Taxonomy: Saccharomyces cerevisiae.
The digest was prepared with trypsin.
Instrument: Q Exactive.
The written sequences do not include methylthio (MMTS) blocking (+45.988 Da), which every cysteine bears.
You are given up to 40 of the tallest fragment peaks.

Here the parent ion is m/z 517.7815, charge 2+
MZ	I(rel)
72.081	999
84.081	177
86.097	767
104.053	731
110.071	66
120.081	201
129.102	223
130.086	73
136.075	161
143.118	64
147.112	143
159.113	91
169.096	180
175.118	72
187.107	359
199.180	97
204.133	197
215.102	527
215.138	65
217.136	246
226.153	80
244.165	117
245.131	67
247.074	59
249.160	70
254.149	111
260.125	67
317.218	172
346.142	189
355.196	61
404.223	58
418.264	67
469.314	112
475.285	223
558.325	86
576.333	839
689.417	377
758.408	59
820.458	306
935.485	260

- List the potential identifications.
  VDMITGTLGK (confident)

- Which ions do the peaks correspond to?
  imm V 72.08 | imm K-NH3 84.08 | imm L/I 86.10 | imm M 104.05 | y1-H2O 129.10 | y1-NH3 130.09 | y1 147.11 | a2 187.11 | y2 204.13 | b2 215.10 | int. IT 215.14 | int. MI-CO 217.14 | int. MI 245.13 | int. DM 247.07 | int. TGT 260.13 | y3 317.22 | b3 346.14 | y4 418.26 | y5 475.29 | y6-H2O 558.33 | y6 576.33 | y7 689.42 | y8 820.46 | y9 935.49

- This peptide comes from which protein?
  5-aminolevulinate synthase, mitochondrial (HEM1, P09950), residues 328 to 337.

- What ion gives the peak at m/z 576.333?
  The m/z 576.333 peak is y6, meaning the last 6 residues (TGTLGK), charge 1+.

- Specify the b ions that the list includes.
  b2 and b3.